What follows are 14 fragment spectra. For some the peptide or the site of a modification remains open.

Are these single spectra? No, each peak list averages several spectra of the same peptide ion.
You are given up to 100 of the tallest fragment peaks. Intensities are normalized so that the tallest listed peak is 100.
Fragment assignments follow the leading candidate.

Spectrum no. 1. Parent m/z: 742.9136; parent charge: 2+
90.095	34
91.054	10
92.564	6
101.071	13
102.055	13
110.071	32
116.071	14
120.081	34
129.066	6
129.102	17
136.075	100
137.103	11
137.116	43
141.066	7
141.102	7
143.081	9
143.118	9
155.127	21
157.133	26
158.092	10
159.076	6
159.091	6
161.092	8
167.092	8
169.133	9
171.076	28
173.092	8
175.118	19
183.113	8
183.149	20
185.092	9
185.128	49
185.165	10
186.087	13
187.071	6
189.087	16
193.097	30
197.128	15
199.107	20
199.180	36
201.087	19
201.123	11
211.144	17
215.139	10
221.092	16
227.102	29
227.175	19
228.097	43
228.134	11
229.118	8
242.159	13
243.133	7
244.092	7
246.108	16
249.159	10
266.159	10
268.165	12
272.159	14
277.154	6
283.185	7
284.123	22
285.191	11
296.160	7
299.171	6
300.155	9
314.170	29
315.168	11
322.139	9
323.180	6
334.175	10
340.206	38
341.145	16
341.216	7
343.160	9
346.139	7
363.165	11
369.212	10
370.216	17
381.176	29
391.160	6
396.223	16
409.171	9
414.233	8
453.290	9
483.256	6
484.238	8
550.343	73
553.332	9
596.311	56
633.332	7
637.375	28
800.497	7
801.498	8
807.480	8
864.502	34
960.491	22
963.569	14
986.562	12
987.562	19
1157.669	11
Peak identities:
101.071 imm(Q)
136.075 imm(Y)
137.116 y1-H2O
155.127 y1
161.092 a2
171.076 b2-H2O
189.087 b2
228.097 b3-H2O
228.134 internal-GGI
246.108 b3
266.159 y2-NH3
268.165 internal-PLG
283.185 y2
299.171 internal-LGQ
315.168 internal-GGIS
322.139 internal-TGY
323.180 y3-NH3
334.175 internal-GYL
340.206 y3
381.176 a4
391.160 b4-H2O
396.223 internal-PLGQ
409.171 b4
453.290 y4
550.343 y5
637.375 y6
807.480 y8
864.502 y9
963.569 y10
Peptide candidates:
1) STGYLVGGISPLGQK[+8.0142] | 99%
Calculated mass: 1483.8126 Da
Protein: Cys-tRNA(Pro)/Cys-tRNA(Cys) deacylase YbaK (ybaK, P0AAR3)
Protein positions: 95-109
Protein's organism: Escherichia coli

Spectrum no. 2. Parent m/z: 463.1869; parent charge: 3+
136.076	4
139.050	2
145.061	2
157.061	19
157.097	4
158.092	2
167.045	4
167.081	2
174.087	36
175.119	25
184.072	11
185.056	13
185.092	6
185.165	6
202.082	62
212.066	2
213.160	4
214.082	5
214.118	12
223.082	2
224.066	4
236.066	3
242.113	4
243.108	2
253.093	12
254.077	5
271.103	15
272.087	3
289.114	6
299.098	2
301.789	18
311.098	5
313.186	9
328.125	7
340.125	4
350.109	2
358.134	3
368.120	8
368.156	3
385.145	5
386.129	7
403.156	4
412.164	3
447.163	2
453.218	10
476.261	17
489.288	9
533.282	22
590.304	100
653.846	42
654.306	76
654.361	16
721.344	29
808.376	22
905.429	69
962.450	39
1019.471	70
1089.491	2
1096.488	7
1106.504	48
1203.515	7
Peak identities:
157.097 internal-PS-CO
158.092 y1-NH3
167.081 internal-PS-H2O
174.087 a2
175.119 y1
184.072 b2-H2O
185.056 b2-NH3
185.092 internal-PS
202.082 b2
242.113 internal-GPS
271.103 b3-H3PO4
328.125 b4-H3PO4
385.145 b5-H3PO4
453.218 y9++
476.261 y4
533.282 y5
590.304 y6
721.344 y7
808.376 y8
905.429 y9
962.450 y10
1019.471 y11
Peptide candidates:
1) NSS[+79.9663]GGPSMGGPGFR | 80%
2) NSSGGPS[+79.9663]MGGPGFR | 10%
3) NS[+79.9663]SGGPSMGGPGFR | 5%
Positional isomers that this scan does not fully resolve.
Protein: Uncharacterized protein YpfJ (ypfJ, P64429)
Protein positions: 17-30
Protein's organism: Escherichia coli

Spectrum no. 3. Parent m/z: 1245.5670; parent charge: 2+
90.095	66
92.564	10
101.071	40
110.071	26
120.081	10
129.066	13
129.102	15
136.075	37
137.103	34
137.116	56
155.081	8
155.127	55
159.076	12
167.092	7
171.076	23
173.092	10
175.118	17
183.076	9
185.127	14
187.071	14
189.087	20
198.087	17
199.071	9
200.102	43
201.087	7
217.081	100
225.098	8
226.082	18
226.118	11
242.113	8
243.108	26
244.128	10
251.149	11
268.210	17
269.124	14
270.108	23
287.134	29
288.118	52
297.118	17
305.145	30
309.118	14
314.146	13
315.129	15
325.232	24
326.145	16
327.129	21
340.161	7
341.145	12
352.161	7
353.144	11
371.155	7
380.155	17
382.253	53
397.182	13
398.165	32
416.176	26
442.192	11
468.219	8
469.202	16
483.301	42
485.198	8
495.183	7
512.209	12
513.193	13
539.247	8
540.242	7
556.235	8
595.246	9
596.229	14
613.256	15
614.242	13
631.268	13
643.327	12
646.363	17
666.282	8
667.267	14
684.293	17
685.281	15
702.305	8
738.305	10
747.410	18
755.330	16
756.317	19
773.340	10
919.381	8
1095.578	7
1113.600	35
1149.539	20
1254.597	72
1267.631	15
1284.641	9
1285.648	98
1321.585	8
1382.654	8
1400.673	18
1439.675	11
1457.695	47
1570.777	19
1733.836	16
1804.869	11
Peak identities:
101.071 imm(Q)
136.075 imm(Y)
189.087 a2
199.071 b2-H2O
217.081 b2
226.118 internal-TAA-H2O
244.128 internal-TAA
269.124 internal-NTA-H2O
270.108 b3-H2O
287.134 internal-NTA
288.118 b3
314.146 internal-AQN
315.129 internal-DAQ
398.165 b4-H2O
416.176 b4
512.209 b5-H2O
513.193 b5-NH3
613.256 b6-H2O
614.242 b6-NH3
631.268 b6
684.293 b7-H2O
685.281 b7-NH3
702.305 b7
755.330 b8-H2O
756.317 b8-NH3
773.340 b8
919.381 b9-NH3
Peptide candidates:
1) TDAQNTAAYIGN[+0.9840]GDR[+0.9840]AETYTGGLK[+0.9840] | 90%
Calculated mass: 2489.1194 Da
Protein: Outer membrane porin C (ompC, P06996)
Protein positions: 224-247
Protein's organism: Escherichia coli

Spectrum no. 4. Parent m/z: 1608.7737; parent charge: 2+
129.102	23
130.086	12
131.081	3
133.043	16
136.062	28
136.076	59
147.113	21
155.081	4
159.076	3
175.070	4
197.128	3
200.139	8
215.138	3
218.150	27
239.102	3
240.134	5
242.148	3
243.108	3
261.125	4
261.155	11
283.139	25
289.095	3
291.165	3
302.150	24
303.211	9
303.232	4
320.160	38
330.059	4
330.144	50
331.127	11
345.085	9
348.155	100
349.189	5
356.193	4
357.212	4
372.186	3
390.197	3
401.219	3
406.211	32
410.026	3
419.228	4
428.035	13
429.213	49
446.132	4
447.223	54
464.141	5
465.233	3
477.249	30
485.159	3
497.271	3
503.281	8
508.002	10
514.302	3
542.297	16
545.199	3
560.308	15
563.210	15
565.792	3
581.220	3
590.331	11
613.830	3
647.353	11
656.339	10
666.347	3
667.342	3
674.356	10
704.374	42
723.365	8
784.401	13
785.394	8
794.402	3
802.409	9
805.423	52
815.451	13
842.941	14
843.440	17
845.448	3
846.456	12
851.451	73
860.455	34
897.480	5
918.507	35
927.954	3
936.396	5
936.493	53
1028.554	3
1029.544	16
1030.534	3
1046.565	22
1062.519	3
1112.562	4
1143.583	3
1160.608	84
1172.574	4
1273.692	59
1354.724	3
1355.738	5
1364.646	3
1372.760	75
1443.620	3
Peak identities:
129.102 y1-H2O
130.086 y1-NH3
131.081 a2
136.076 imm(Y)
147.113 y1
159.076 b2
240.134 b3-H2O
261.155 y2
372.186 y3-H2O
390.197 y3
419.228 internal-AAYL
429.213 y4-H2O
447.223 y4
542.297 y5-H2O
560.308 y5
723.365 y6
794.402 y7
860.455 b9
1028.554 b11-H2O
1046.565 b11
1143.583 b12
Peptide candidates:
1) ASVSAFSPIVSPS[+79.9663]QVPWGQQAFAAYLGENK | 45%
2) ASVSAFSPIVSPSQVPWGQQAFAAY[+79.9663]LGENK | 25%
3) ASVSAFSPIVS[+79.9663]PSQVPWGQQAFAAYLGENK | 10%
Positional isomers that this scan does not fully resolve.

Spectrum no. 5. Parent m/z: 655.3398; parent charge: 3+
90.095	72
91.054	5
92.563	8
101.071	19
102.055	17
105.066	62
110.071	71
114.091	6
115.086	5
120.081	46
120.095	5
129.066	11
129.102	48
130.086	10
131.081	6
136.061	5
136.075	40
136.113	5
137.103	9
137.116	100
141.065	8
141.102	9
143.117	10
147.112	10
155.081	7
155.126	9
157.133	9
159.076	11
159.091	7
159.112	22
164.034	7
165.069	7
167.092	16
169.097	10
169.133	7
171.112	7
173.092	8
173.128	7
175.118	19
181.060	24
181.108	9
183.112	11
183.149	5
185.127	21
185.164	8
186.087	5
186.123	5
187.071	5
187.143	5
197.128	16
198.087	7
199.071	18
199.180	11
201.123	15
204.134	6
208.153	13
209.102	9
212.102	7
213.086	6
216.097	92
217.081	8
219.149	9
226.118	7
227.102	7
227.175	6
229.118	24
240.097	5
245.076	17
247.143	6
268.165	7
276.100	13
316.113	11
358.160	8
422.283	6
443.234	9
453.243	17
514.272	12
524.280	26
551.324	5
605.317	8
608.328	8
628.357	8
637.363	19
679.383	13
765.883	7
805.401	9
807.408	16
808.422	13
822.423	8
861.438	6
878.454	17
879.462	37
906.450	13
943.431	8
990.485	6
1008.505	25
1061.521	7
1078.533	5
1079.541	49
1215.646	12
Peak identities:
101.071 imm(Q)
102.055 imm(E)
137.116 y1-H2O
155.126 y1
198.087 b2-H2O
199.071 b2-NH3
216.097 b2
316.113 internal-DEA
358.160 internal-LDE
422.283 y3
443.234 b8++
551.324 y4
679.383 y5
808.422 y6
879.462 y7
990.485 y8-H2O
1008.505 y8
1061.521 y9-H2O
1079.541 y9
Peptide candidates:
1) SQILDEAKAEAEQER[+10.0083]TK[+8.0142] | 99%
Calculated mass: 1962.9977 Da
Protein: ATP synthase subunit b (atpF, P0ABA0)
Protein positions: 84-100
Protein's organism: Escherichia coli

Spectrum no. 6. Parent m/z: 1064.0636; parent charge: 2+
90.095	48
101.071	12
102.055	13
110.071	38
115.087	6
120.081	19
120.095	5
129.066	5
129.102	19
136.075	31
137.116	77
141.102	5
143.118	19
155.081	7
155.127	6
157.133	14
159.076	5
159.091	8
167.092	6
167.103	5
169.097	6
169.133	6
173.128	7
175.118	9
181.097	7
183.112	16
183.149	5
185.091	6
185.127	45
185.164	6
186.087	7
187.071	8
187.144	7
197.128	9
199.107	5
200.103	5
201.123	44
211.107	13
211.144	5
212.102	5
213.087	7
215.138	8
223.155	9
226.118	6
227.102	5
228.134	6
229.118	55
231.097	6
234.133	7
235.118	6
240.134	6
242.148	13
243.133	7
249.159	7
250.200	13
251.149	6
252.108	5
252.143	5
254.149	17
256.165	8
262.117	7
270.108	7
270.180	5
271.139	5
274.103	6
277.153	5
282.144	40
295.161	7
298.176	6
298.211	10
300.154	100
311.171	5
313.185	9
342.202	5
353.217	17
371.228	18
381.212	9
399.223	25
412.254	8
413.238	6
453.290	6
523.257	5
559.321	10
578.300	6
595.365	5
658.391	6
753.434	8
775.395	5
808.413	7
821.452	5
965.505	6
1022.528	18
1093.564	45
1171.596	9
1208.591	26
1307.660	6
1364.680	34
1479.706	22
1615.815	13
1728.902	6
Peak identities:
101.071 imm(Q)
102.055 a1
120.081 imm(F)
129.066 internal-AG
136.075 imm(Y)
159.076 internal-DA-CO
185.127 y1
186.087 internal-AGG
187.071 internal-DA
201.123 a2
211.107 b2-H2O
228.134 internal-VQ
229.118 b2
250.200 internal-IK[+8.0142]
252.143 internal-K[+8.0142]D
270.180 internal-VAV
282.144 b3-H2O
300.154 b3
313.185 y2
371.228 a4
381.212 b4-H2O
399.223 b4
412.254 y3
559.321 y4
658.391 y5
808.413 y15++
821.452 y6
965.505 y8
1022.528 y9
1093.564 y10
1208.591 y11
1307.660 y12
1364.680 y13
1479.706 y14
1615.815 y15
1728.902 y16
Peptide candidates:
1) EVAVIK[+8.0142]DGVDAGGSYVFVQR[+10.0083] | 99%
Calculated mass: 2126.1127 Da
Protein: Dye-decolorizing peroxidase YfeX (yfeX, P76536)
Protein positions: 156-175
Protein's organism: Escherichia coli

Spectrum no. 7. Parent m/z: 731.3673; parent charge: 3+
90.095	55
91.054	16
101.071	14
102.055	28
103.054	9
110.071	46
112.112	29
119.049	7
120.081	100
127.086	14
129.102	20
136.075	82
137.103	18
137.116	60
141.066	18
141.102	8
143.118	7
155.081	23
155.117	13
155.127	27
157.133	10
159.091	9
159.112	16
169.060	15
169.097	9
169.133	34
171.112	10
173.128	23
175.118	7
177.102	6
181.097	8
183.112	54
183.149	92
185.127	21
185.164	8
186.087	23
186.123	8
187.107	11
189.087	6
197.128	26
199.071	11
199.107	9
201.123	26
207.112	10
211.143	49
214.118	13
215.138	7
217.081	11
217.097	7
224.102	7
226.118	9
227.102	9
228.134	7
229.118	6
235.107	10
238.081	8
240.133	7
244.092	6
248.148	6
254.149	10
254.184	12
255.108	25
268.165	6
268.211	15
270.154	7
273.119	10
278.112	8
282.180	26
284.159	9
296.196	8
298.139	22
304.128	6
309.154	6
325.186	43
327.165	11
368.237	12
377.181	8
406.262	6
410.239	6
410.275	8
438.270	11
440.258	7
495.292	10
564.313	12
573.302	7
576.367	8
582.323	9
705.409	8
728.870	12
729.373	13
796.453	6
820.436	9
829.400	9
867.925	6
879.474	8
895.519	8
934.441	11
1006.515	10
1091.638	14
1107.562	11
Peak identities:
102.055 imm(E)
137.116 y1-H2O
155.127 y1
159.091 imm(W)
169.060 b2-NH3
186.087 b2
255.108 b3-H2O
268.211 y2
273.119 b3
440.258 y4
576.367 y5
705.409 y6
820.436 y7
1006.515 y8
1107.562 y9
Peptide candidates:
1) ANSVDTVMGPLTWDEK[+8.0142]GDLK[+8.0142] | 90%
Calculated mass: 2191.0802 Da
Protein: Leu/Ile/Val-binding protein (livJ, P0AD96)
Protein positions: 329-348
Protein's organism: Escherichia coli

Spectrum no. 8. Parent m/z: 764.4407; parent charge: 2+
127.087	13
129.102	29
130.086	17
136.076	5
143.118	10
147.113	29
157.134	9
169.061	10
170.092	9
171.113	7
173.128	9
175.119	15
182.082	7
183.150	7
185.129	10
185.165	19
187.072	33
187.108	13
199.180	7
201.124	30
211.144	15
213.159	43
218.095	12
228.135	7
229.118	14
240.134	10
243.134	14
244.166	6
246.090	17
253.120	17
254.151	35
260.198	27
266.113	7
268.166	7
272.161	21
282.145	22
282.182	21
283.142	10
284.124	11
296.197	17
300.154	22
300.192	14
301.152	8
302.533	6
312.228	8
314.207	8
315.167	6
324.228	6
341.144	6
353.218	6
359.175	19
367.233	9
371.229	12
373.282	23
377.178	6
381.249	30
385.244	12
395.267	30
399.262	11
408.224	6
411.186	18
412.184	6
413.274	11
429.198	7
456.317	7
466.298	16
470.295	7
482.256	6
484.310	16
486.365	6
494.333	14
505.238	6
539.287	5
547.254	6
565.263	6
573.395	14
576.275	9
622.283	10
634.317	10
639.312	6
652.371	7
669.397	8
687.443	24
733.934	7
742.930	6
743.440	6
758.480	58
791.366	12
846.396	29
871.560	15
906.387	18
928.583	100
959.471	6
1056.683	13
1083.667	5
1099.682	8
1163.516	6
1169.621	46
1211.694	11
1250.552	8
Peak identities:
129.102 y1-H2O
130.086 y1-NH3
147.113 y1
169.061 b2-H2O
187.072 b2
260.198 y2
272.161 a3
282.145 b3-H2O
296.197 internal-SIL-H2O
300.154 b3
301.152 b3 isotope
314.207 internal-SIL
315.167 internal-NSI
371.229 y7-NH3++
373.282 y3
411.186 b4-H2O
412.184 b4-H2O isotope
429.198 b4
486.365 y4
573.395 y5
639.312 b6-H2O
687.443 y6
758.480 y7
871.560 y8
928.583 y9
1099.682 y10
1211.694 y11-NH3
Peptide candidates:
1) EGIEK[+43.0058]GIANSILIK | 99%
Calculated mass: 1526.8668 Da
Protein: Enolase (eno, P0A6P9)
Protein positions: 329-342
Protein's organism: Escherichia coli

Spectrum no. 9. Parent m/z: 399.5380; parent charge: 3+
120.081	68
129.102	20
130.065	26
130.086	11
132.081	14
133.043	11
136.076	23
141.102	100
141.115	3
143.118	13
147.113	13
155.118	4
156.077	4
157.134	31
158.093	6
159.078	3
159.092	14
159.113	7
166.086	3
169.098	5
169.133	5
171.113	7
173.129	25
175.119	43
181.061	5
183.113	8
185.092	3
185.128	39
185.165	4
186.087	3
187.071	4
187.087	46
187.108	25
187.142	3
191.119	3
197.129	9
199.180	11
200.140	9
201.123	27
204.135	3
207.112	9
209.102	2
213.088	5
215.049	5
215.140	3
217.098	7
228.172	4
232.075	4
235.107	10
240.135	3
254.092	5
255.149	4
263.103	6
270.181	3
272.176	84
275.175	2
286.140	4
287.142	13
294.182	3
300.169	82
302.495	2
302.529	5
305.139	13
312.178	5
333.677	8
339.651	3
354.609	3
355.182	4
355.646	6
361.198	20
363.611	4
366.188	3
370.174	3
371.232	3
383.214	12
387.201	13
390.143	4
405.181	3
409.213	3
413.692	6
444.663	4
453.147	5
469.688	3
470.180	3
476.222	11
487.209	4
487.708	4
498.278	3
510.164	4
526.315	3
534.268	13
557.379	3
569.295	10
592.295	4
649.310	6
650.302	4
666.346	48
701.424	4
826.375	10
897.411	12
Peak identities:
133.043 imm(C(cam))
158.093 y1-NH3
159.092 imm(W)
159.113 a2
169.098 b2-H2O
175.119 y1
187.108 b2
312.178 y2
333.677 y5++
366.188 y3-NH3
371.232 b4
383.214 y3
405.181 y6-NH3++
413.692 y6++
569.295 y4
666.346 y5
826.375 y6
897.411 y7
Peptide candidates:
1) VSLAC[+57.0215]PWAHR | 99%
Calculated mass: 1195.5920 Da
Protein: Glutathionyl-hydroquinone reductase YqjG (yqjG, P42620)
Protein positions: 59-68
Protein's organism: Escherichia coli

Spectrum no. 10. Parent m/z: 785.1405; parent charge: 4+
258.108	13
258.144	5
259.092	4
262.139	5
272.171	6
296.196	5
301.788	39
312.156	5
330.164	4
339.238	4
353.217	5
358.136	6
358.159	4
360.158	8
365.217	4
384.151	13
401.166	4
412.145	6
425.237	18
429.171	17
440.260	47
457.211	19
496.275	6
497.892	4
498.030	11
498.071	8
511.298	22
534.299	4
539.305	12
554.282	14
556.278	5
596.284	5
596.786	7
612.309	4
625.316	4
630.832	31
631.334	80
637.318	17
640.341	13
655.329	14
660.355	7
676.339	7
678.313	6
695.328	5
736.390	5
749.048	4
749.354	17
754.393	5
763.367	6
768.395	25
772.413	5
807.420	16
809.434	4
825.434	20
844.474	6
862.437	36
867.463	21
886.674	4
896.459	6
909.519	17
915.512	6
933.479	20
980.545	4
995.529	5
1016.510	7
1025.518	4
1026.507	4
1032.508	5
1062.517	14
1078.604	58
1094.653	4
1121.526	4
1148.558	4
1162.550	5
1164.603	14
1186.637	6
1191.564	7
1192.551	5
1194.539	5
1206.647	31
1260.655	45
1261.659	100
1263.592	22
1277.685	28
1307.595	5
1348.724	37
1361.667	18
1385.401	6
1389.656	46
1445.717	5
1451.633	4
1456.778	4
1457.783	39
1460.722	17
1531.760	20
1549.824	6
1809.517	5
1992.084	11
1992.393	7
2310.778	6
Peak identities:
272.171 y2
296.196 internal-PVV
358.159 internal-VEE
401.166 internal-AEEA
425.237 internal-PVVE
440.260 y4
511.298 y5
539.305 y10++
554.282 internal-PVVEE
630.832 y12-NH3++
640.341 y6
655.329 internal-PVVEET
768.395 y7
825.434 y16++
867.463 y8
980.545 y9
1206.647 y11
1260.655 y12-NH3
1277.685 y12
1348.724 y13
Peptide candidates:
1) QS[+79.9663]VAEEAVVAPVVEETAAAEPIVQEAPAPR | 90%
Calculated mass: 3136.5329 Da

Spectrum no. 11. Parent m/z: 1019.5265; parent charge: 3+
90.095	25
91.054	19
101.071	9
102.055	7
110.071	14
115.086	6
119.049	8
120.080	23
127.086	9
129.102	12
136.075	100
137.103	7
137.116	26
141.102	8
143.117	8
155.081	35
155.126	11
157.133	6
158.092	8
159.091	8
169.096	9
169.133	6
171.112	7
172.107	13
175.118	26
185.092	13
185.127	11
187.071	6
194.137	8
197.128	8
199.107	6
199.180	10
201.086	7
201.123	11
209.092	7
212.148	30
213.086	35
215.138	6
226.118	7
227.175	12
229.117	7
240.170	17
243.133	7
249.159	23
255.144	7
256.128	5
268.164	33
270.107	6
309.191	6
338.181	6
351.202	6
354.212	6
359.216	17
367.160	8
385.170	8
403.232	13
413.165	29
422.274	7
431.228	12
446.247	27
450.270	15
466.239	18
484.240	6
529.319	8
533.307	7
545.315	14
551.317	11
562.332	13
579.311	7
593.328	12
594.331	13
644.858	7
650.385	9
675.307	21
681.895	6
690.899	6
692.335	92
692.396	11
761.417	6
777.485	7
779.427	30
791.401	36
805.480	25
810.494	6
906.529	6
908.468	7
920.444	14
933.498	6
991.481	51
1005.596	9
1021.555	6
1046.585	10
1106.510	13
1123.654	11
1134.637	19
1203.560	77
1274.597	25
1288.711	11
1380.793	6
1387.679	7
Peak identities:
101.071 imm(Q)
102.055 imm(E)
136.075 imm(Y)
158.092 y1-NH3
175.118 y1
199.180 a2
227.175 b2
268.164 internal-PGL
338.181 y2
413.165 internal-PDAE
431.228 internal-PGLY
466.239 y3
675.307 y5-NH3
692.335 y5
791.401 y6
920.444 y7
991.481 y8
1106.510 y9
1203.560 y10
1274.597 y11
1387.679 y12
Peptide candidates:
1) ILEPGM[+57.0215]VLTVEPGLYIAPDAEVPEQYR | 65%
2) [+57.0215]-ILEPGMVLTVEPGLYIAPDAEVPEQYR | 10%
3) ILE[+57.0215]PGMVLTVEPGLYIAPDAEVPEQYR | 5%
Positional isomers that this scan does not fully resolve.
Protein: Xaa-Pro aminopeptidase (pepP, P15034)
Protein positions: 374-400
Protein's organism: Escherichia coli

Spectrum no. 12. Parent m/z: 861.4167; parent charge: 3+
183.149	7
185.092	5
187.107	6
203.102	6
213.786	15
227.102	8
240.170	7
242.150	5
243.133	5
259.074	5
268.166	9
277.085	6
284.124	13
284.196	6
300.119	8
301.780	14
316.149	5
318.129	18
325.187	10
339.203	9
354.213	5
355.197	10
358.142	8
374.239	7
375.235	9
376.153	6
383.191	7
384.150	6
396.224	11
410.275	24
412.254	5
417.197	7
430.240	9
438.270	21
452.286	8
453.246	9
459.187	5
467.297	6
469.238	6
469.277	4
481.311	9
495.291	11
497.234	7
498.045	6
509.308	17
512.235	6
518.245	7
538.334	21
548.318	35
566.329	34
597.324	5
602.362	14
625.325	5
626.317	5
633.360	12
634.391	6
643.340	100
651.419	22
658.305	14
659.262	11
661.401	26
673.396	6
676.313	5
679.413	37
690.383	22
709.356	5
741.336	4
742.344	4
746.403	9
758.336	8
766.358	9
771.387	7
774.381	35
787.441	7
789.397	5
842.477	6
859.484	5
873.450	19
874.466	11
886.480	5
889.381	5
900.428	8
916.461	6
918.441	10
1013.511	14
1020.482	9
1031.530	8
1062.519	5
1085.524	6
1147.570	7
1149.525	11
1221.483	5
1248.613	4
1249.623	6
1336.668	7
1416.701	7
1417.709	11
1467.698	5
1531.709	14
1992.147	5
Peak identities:
375.235 y3
602.362 y6
673.396 y7
741.336 b8-H2O
787.441 y8
874.466 y9
1147.570 y12
1248.613 y13
1249.623 y13 isotope
1416.701 y15
1417.709 y15 isotope
Peptide candidates:
1) SAIPMGCVLT[+79.9663]LPATGSESNAGAVISR | 55%
2) S[+79.9663]AIPMGCVLTLPATGSESNAGAVISR | 35%
Positional isomers that this scan does not fully resolve.
Protein: NADPH-dependent aldehyde reductase YqhD (yqhD, Q46856)
Protein positions: 129-154
Protein's organism: Escherichia coli

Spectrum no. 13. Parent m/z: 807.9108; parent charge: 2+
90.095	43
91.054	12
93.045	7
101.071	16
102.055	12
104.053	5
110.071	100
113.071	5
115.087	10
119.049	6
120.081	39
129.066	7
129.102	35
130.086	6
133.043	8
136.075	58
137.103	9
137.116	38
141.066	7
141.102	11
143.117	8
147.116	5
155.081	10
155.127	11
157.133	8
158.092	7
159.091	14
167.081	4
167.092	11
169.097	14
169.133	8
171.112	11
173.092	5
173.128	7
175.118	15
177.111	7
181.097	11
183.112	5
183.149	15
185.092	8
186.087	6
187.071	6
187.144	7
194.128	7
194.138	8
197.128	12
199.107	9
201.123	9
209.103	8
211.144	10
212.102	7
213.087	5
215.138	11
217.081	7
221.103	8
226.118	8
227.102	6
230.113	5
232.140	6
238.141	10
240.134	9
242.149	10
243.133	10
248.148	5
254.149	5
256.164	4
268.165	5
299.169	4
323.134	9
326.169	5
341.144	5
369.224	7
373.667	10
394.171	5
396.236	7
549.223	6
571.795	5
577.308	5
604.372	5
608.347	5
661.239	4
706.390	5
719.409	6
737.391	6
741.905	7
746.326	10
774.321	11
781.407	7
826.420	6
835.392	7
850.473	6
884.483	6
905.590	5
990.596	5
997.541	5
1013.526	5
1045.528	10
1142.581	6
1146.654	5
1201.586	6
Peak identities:
101.071 a2
102.055 imm(E)
104.053 imm(M)
129.066 b2
242.149 b3
884.483 y8
1013.526 y9
1201.586 y11
Peptide candidates:
1) GALATGMENSLQSAVR[+10.0083] | 90%
Calculated mass: 1613.8071 Da
Protein: Biotin sulfoxide reductase (bisC, P20099)
Protein positions: 33-48
Protein's organism: Escherichia coli

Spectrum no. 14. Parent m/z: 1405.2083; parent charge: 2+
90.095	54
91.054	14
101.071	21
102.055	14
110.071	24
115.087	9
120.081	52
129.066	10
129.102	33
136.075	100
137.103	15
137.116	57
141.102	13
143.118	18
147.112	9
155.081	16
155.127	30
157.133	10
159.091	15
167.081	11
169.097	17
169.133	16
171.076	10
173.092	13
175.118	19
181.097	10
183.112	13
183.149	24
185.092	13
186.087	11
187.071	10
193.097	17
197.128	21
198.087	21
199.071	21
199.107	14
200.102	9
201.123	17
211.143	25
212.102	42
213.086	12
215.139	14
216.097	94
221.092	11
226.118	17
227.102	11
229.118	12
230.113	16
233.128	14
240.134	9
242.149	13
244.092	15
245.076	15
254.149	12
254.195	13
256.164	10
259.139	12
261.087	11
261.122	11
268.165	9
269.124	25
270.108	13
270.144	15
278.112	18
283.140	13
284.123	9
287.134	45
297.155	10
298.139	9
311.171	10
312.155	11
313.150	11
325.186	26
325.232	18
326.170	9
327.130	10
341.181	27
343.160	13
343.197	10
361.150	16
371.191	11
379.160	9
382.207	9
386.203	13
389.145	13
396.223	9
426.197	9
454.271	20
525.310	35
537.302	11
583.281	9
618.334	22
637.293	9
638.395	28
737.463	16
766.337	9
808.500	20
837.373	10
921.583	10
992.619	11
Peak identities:
102.055 imm(E)
136.075 imm(Y)
137.116 y1-H2O
155.127 y1
198.087 b2-H2O
199.071 b2-NH3
216.097 b2
244.092 internal-EGG
254.195 y2
256.164 internal-ALA
259.139 a3
269.124 b3-H2O
270.108 b3-NH3
278.112 internal-GGY
283.140 internal-APN
287.134 b3
325.186 internal-PNL
325.232 y3
343.160 internal-AVGD
371.191 internal-AEAV
382.207 internal-PNLG
386.203 b4
396.223 internal-APNL
426.197 b5-NH3
454.271 y4
525.310 y5
583.281 internal-PNLGSN
638.395 y6
737.463 y7
808.500 y8
921.583 y9
992.619 y10
Peptide candidates:
1) NTAVGDEGGYAPNLGSNAEALAVIAEAVK[+8.0142] | 90%
Calculated mass: 2808.4021 Da
Protein: Enolase (eno, P0A6P9)
Protein positions: 203-231
Protein's organism: Escherichia coli

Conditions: The sample comes from Escherichia coli. The fragments were produced by HCD.